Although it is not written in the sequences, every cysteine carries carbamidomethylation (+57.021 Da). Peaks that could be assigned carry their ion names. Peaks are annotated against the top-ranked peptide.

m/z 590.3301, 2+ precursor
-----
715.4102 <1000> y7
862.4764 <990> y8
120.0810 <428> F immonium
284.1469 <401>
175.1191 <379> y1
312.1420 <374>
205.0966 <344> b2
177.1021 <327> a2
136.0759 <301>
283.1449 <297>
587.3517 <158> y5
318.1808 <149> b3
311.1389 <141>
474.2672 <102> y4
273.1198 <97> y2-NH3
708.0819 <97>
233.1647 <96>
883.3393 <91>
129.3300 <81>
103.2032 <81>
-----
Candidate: GFIFGAILADR [near certain]
Mods: none
Theoretical neutral mass: 1178.6448 Da
Order taken from the database: G1-F2, G5-A6, L8-D10

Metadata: Protein cleavage by trypsin.